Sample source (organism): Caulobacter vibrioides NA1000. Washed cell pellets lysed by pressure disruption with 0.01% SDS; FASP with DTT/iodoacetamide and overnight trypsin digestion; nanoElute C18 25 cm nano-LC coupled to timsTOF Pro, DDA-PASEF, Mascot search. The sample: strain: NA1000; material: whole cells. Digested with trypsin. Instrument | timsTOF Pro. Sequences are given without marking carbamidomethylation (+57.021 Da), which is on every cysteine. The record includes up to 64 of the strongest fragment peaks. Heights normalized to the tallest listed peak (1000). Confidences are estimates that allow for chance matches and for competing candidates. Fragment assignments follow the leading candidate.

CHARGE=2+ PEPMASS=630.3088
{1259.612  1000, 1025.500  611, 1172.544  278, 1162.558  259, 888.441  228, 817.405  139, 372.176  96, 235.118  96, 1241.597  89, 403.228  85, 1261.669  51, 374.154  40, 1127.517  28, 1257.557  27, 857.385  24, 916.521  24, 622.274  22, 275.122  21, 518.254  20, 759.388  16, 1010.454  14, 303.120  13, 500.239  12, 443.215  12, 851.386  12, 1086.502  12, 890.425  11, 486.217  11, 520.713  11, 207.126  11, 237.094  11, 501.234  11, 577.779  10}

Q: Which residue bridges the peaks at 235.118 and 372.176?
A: Gap 137.058: histidine (H), residue mass 137.059.

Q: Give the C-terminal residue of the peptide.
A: Arginine, R.

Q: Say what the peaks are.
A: 1259.612 is p | 1025.500 is y9 | 1162.558 is y10 | 888.441 is y8 | 817.405 is y7 | 372.176 is b3 | 235.118 is b2 | 403.228 is y3 | 857.385 is b8 | 518.254 is y4 | 500.239 is b5 | 443.215 is b4 | 207.126 is a2 | 501.234 is y4-NH3

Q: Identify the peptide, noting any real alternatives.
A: PHHAGELDVER
How sure: 99%

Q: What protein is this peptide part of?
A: Probable glycine dehydrogenase (decarboxylating) subunit 1 (gcvPA, B8H4V4), residues 43 to 53.

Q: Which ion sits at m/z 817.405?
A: m/z 817.405 is labelled y7, which refers to the last 7 residues (GELDVER), charge 1+.

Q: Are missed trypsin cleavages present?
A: Missed sites: 0.

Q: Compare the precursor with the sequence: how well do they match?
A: Computed m/z 630.3100, giving -1.9 ppm error.